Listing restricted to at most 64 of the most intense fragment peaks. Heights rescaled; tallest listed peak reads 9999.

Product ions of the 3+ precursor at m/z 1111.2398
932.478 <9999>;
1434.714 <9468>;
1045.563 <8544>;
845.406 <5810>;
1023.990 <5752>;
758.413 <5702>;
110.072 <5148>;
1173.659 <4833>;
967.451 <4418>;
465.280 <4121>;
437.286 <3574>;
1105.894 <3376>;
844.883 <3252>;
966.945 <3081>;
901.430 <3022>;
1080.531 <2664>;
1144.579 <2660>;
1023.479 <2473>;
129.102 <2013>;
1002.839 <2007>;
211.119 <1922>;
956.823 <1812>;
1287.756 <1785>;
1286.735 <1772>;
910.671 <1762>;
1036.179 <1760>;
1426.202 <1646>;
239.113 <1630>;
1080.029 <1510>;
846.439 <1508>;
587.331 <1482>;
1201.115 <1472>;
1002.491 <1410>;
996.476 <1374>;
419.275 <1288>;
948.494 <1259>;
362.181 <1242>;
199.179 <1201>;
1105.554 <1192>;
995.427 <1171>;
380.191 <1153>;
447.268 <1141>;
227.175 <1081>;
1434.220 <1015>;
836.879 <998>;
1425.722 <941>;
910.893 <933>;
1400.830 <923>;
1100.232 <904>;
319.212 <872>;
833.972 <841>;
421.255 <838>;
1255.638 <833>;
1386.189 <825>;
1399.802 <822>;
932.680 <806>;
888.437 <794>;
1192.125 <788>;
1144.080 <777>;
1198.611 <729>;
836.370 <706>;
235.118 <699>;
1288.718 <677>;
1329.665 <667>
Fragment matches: y7 = 758.413, y9 = 932.478, y10 = 1045.563, y11 = 1173.659, y11++ = 587.331, y12 = 1286.735, y26++ = 1434.220, b2 = 227.175, b4 = 465.280, b15++ = 844.883, b16++ = 901.430, b17++ = 966.945, b18++ = 1023.479, b19++ = 1080.029, b20++ = 1144.080, y26-NH3++ = 1425.722, b4-H2O = 447.268, b15-NH3++ = 836.370, a2 = 199.179, a4 = 437.286, precursor-NH3+++ = 1105.554, internal TH-CO = 211.119, internal HP = 235.118, internal TH = 239.113, imm. H = 110.072, b15-NH3++ 13C = 836.879, b17++ 13C = 967.451, b18++ 13C = 1023.990, b19++ 13C = 1080.531, precursor-NH3+++ 13C = 1105.894
Potential peptides:
  IITHPNFNGNTLDNDIMLIKLSSPATLNSR with a sodium ion in place of a proton (+21.982 Da); the site is not settled | 40%
  other | 60%
Neutral mass: 3330.698 Da

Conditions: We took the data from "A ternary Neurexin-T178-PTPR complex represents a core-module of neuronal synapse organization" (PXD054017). The study covers Mus musculus and Rattus norvegicus. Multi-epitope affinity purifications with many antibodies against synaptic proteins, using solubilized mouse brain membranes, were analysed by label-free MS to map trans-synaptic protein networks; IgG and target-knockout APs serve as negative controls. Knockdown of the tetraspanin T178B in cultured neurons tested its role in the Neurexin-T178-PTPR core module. Conditions of this sample: genotype: T178B knockdown (shRNA); treatment: affinity purification with anti-PTPRS; method: Q Exactive HF-X, HCD top25. The protease used was trypsin.